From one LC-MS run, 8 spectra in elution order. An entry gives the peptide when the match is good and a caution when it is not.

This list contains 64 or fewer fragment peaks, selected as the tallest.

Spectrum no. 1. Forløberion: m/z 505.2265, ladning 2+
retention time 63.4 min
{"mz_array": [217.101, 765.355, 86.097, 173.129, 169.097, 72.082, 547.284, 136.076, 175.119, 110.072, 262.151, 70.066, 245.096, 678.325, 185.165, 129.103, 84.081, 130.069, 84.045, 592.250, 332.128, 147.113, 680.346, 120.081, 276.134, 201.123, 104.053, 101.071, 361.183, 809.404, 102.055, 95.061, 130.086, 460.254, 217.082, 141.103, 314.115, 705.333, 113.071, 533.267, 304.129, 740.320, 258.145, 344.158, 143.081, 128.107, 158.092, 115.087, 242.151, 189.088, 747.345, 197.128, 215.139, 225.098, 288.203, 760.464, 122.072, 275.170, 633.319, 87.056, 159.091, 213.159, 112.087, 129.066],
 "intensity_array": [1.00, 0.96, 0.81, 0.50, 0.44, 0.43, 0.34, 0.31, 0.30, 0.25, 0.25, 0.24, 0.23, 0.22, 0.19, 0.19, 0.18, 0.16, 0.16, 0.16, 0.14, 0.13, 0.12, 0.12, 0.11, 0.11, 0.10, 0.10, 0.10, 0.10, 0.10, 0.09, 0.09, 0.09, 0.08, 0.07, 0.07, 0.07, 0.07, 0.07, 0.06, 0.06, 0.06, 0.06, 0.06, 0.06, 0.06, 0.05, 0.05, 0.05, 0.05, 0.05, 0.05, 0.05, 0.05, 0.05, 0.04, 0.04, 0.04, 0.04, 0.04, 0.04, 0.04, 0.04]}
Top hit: [+26.0157]-SMSMSVGER
Reliability: 0.75
Runners-up: nothing close
Matched peaks: a2 (217.101); y7 (765.355); imm. V (72.082); y5 (547.284); y1 (175.119); b2 (245.096); y6 (678.325); imm. E-H2O (84.045); b3 (332.128); imm. M (104.053); y3 (361.183); imm. E (102.055); y4 (460.254); b3-H2O (314.115); a3 (304.129); y3-NH3 (344.158); y1-NH3 (158.092); y7-H2O (747.345); imm. R-NH3 (112.087)

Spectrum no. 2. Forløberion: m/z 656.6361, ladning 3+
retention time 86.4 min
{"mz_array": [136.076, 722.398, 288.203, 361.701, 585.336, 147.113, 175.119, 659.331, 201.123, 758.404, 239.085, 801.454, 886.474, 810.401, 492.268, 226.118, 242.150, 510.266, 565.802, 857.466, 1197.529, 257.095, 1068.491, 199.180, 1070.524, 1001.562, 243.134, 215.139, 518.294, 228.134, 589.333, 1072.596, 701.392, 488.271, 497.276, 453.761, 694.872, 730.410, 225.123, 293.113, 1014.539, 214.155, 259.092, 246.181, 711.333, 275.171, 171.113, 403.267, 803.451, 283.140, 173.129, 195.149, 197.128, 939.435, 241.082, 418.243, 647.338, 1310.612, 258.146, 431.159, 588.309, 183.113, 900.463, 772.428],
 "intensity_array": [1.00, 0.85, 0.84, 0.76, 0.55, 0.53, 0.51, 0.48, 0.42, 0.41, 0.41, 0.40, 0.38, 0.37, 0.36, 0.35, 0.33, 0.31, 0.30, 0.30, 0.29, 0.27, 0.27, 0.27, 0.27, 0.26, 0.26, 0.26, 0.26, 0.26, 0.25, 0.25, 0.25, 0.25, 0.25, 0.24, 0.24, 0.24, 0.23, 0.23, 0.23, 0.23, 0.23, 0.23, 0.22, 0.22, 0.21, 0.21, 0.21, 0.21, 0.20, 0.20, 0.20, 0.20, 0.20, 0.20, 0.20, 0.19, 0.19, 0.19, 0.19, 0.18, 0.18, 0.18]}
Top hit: [+42.0106]-QMEVQLEEEYEDKQK
Reliability: 0.85
Runners-up: nothing close
Mods: acetylation on the N-terminus
Precursor error: +1.8 ppm
Species: Mus musculus
Order taken from the database: Q1-E3, V4-Q5
Matched peaks: imm. Y (136.076); y1 (147.113); y6 (810.401); y9 (1197.529); y8 (1068.491); y4 (518.294); y11-NH3 2+ (711.333); y2 (275.171); y3 (403.267); y7 (939.435); y5 (647.338); y10 (1310.612); y2-NH3 (258.146); b3 (431.159)

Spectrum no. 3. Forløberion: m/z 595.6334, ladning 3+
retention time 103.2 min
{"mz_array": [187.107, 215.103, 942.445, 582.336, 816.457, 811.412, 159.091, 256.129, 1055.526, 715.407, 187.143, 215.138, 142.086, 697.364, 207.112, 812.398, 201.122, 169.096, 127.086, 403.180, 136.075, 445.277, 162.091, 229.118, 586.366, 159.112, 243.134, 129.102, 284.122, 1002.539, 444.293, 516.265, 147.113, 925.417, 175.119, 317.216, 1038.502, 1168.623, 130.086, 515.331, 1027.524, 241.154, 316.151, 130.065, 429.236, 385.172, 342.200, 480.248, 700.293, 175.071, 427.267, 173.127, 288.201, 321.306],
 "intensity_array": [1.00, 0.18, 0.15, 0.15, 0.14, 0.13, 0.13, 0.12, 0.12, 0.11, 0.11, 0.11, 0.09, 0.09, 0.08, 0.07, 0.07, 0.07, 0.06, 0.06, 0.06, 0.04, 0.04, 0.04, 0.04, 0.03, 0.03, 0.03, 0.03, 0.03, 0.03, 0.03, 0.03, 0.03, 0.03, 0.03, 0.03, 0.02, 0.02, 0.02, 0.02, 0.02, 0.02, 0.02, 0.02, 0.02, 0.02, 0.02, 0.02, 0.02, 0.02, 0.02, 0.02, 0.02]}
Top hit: DVSSVELLMNN[+0.9840]HQGIK
Reliability: 0.98
Runners-up: nothing close
Mods: deamidation on N11
Precursor error: +0.5 ppm
Species: Mus musculus
Order taken from the database: D1-V2, S3-E6, G14-I15
Matched peaks: a2 (187.107); b2 (215.103); y8 (942.445); y5 (582.336); y7 (811.412); y9 (1055.526); internal-EL-CO (215.138); y6 (697.364); internal-VE-CO (201.122); internal-SSVE (403.180); y4 (445.277); internal-VE (229.118); y3 2+ (159.112); internal-EL (243.134); y1-H2O (129.102); b3-H2O (284.122); y1 (147.113); y8-NH3 (925.417); y3 (317.216); y9-NH3 (1038.502); y10 (1168.623); y1-NH3 (130.086); internal-SVE (316.151); internal-SVEL (429.236); internal-VEL (342.200); internal-SS (175.071); y4-H2O (427.267)

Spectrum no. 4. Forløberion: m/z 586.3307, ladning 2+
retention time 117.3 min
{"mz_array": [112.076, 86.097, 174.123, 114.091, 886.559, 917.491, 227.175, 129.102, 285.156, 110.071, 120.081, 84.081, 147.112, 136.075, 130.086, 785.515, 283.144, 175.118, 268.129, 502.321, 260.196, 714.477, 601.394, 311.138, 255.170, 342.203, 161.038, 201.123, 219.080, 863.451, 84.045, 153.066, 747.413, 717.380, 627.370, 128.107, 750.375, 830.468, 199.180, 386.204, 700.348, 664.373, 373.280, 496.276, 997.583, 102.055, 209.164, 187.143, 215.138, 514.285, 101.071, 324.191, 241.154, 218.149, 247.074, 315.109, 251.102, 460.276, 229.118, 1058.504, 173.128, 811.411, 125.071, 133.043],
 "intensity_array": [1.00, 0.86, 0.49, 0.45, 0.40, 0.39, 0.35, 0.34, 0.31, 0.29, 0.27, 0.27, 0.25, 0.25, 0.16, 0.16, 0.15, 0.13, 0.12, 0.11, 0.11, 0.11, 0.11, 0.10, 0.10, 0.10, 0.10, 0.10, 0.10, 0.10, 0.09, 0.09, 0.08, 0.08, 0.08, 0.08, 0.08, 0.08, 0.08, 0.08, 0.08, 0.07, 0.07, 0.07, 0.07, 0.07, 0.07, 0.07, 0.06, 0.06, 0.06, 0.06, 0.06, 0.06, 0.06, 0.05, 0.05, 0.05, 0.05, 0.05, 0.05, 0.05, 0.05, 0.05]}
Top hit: [+42.0106]-VLSLQEEIAK
Reliability: 0.80
Runners-up: nothing close
Matched peaks: imm. L/I (86.097); a1 (114.091); y8 (917.491); a2 (227.175); y1-H2O (129.102); imm. K-NH3 (84.081); y1 (147.112); y1-NH3 (130.086); b2 (255.170); b3 (342.203); y2-NH3 (201.123); imm. E-H2O (84.045); y6 (717.380); y7 (830.468); y6-NH3 (700.348); imm. E (102.055); imm. Q (101.071); b3-H2O (324.191); y2 (218.149); y4 (460.276)

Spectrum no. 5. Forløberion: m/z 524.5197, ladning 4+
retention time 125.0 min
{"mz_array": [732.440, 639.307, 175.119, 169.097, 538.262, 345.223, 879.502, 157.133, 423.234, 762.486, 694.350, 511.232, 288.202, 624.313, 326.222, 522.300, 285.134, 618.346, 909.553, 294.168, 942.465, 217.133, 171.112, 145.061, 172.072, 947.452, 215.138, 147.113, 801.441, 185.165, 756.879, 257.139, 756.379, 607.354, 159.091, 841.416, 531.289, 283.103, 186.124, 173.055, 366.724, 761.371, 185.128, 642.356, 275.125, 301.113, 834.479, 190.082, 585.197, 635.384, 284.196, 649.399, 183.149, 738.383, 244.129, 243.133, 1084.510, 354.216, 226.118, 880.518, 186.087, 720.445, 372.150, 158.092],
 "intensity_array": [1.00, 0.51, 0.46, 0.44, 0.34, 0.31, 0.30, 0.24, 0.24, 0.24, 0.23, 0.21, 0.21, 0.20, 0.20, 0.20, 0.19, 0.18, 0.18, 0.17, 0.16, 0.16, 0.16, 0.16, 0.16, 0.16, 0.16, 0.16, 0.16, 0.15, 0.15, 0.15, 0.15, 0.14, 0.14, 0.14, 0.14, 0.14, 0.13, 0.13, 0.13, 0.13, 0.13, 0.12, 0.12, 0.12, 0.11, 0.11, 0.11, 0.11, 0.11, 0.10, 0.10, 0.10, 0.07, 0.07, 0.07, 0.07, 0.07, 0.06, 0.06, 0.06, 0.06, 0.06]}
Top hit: N[+0.9840]GQALVALDKHWHLGC[+57.0215]FK
Reliability: 0.85
Runners-up: nothing close
Mods: deamidation on N1 and carbamidomethylation on C16
Precursor error: +1.3 ppm
Species: Mus musculus
Order taken from the database: N1-G2, L5-V6, A7-K10, G15-F17
Matched peaks: y4 (511.232); y5 (624.313); a2 (145.061); y7 (947.452); y1 (147.113); y12 2+ isotope (756.879); y12 2+ (756.379); imm. W (159.091); b3-H2O (283.103); b2 (173.055); y6 (761.371); b3 (301.113); y8 (1084.510); b4 (372.150)

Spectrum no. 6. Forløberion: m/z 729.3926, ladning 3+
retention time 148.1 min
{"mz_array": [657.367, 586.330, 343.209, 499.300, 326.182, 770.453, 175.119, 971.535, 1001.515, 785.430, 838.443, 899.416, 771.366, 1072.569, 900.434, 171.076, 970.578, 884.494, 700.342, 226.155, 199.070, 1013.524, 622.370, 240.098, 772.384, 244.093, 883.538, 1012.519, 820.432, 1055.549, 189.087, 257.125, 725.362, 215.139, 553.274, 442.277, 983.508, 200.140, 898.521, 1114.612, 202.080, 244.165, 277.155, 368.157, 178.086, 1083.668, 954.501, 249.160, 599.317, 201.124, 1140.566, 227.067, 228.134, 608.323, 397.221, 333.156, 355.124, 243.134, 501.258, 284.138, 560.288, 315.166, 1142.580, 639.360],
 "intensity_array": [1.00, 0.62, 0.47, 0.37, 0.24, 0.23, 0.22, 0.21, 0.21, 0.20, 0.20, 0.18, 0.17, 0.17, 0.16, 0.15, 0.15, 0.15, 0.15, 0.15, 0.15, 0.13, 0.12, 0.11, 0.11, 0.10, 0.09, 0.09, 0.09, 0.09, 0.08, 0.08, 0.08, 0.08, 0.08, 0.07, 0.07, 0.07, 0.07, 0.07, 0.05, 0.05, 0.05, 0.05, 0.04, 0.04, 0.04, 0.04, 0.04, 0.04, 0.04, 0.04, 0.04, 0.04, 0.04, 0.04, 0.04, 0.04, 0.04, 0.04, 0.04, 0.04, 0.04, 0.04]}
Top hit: [+42.0106]-SSPKPWIYLTSNLASGVPAR
Reliability: 0.80
Runners-up: nothing close
Matched peaks: y7 (657.367); y6 (586.330); y3 (343.209); y5 (499.300); y3-NH3 (326.182); y8 (770.453); y1 (175.119); y10 (971.535); b8 (1001.515); internal-PKPWIY (785.430); b7 (838.443); y11 (1072.569); y9 (884.494); b12-NH3 2+ (700.342); internal-PK (226.155); b2-H2O (199.070); internal-PKPWI (622.370); b7-H2O (820.432); y11-NH3 (1055.549); a2 (189.087); b6 (725.362); internal-LT (215.139); y4 (442.277); internal-NL-CO (200.140); internal-SN (202.080); internal-IY (277.155); y10-NH3 (954.501); internal-IY-CO (249.160); b10-H2O 2+ (599.317); internal-NL (228.134); b10 2+ (608.323); internal-PWI (397.221); b8 2+ (501.258); internal-PW (284.138); internal-PWIY (560.288); internal-SNL (315.166); y7-H2O (639.360)

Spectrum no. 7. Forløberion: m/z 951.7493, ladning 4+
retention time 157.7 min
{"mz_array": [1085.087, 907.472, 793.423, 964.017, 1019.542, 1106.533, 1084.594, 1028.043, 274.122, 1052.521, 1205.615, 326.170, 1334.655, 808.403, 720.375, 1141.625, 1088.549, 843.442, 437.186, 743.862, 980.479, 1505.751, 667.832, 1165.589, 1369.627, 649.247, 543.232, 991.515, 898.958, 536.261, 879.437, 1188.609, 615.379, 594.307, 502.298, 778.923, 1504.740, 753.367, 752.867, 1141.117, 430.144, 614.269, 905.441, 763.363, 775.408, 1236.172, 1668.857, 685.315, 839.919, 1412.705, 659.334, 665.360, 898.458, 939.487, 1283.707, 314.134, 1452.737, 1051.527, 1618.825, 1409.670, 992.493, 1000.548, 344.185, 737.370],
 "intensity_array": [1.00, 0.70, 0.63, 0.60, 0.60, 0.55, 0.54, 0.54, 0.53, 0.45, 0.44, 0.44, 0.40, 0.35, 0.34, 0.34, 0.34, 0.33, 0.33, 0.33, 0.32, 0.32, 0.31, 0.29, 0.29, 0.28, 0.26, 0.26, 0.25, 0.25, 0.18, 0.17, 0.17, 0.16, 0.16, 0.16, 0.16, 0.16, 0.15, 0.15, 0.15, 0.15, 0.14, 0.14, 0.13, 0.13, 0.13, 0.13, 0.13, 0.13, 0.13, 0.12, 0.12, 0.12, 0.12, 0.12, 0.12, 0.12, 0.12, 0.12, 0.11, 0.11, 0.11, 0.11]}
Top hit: ETIIAHQPTDVESTLLQLQEQNTAIREELNQLK selected as M+1
Reliability: 0.85
Runners-up: nothing close
Mods: none
Species: Mus musculus
Order taken from the database: E1-I3, I4-H6, P8-T9, S13-T14, Q21-E28, N30-K33
Matched peaks: y18 2+ isotope (1085.087); y15 2+ (907.472); b7 (793.423); y16 2+ (964.017); y17-NH3 2+ (1019.542); b10 (1106.533); y18 2+ (1084.594); y17 2+ (1028.043); b11 (1205.615); b3-H2O (326.170); b12 (1334.655); y19 2+ isotope (1141.625); y14 2+ (843.442); b14-H2O isotope (1505.751); b12 2+ (667.832); b9 (991.515); y15-NH3 2+ (898.958); y5 (615.379); b11-H2O 2+ (594.307); y4 (502.298); y13 2+ (778.923); b14-H2O (1504.740); b14-NH3 2+ (753.367); b14-H2O 2+ (752.867); y19 2+ (1141.117); b7-H2O (775.408); y14-NH3 (1668.857); b6 (665.360); y15-H2O 2+ (898.458); internal-PTD (314.134); b3 (344.185)

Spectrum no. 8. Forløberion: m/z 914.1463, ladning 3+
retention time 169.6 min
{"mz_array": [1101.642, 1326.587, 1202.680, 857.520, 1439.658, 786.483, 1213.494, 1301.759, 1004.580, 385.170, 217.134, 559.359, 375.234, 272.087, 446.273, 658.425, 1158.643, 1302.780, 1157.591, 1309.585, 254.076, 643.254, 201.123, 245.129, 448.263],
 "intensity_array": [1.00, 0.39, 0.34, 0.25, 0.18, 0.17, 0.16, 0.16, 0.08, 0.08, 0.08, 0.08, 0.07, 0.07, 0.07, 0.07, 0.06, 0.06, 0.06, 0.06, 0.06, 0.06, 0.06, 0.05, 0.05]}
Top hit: N[+0.9840]SSIASDIHGDDLIVTPFAQVLASLR
Reliability: 0.85
Runners-up: nothing close
Mods: deamidation on N1
Precursor error: +3.3 ppm
Species: Mus musculus
Order taken from the database: N1-D12, S24-R26
Matched peaks: y10 (1101.642); b13 (1326.587); y11 (1202.680); y8 (857.520); b14 (1439.658); y7 (786.483); b12 (1213.494); y12 (1301.759); y9 (1004.580); b4-H2O (385.170); internal-PF-CO (217.134); y5 (559.359); y3 (375.234); b3-H2O (272.087); y4 (446.273); y6 (658.425); internal-SI (201.123); internal-PF (245.129)

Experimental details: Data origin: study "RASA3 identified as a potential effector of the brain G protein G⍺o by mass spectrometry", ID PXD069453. Taxonomy: Mus musculus. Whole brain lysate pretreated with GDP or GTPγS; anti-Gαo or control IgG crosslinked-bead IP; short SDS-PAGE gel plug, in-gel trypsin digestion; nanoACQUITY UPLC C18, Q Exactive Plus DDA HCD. Experimental condition: material: whole brain lysate immunoprecipitate; treatment: control IgG IP; extract: gel plug in-gel tryptic digest. Proteins were digested with trypsin. Instrument for these spectra: Q Exactive Plus.